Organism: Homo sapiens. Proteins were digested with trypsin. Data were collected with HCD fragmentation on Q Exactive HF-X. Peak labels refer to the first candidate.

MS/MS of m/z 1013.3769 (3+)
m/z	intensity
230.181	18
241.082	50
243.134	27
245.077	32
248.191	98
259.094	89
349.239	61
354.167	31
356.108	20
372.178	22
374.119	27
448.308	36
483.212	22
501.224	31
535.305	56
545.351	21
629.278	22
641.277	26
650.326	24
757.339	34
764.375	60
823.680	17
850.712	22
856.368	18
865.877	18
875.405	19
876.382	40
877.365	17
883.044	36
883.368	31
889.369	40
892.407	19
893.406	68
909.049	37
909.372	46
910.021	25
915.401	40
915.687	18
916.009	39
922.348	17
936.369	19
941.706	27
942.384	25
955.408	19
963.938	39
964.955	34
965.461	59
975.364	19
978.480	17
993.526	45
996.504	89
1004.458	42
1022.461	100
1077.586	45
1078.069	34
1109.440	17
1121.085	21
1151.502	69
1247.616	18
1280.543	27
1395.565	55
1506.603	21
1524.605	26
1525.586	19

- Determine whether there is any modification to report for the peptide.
  Yes, the following: phosphorylation on T7, carbamidomethylation on C11 and a SILAC label on K25.

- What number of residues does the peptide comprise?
  25 residues.

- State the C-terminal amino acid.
  K = lysine.

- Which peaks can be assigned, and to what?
  y2 at 248.19, y3 at 349.24, y5 at 535.31, y6 at 650.33, y7 at 764.38, y8 at 893.41, y9 at 1022.46, y10 at 1151.50, y11 at 1280.54, y12 at 1395.57, y13 at 1524.61, b2 at 259.09, b3 at 372.18, b4 at 501.22, b5 at 629.28, b6 at 757.34, y2-H2O at 230.18, y8-H2O at 875.41, y8-NH3 at 876.38, y9-H2O at 1004.46, y13-H2O at 1506.60, b2-H2O at 241.08, b3-H2O at 354.17, b4-H2O at 483.21, b8-H3PO4 at 955.41, int EL at 243.13, int ED at 245.08, int EED-H2O at 356.11, int EED at 374.12

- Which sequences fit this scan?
  EELEQQT(ph)DGDC(cam)EEDEEEENDGETPK(+4), probability 0.99

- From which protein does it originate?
  Translocation protein SEC62 (SEC62, Q99442), residues 369 to 393.

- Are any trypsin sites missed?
  No missed sites.

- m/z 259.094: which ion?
  The peak at m/z 259.094 is assigned to b2, which represents the first 2 residues (EE), charge 1+.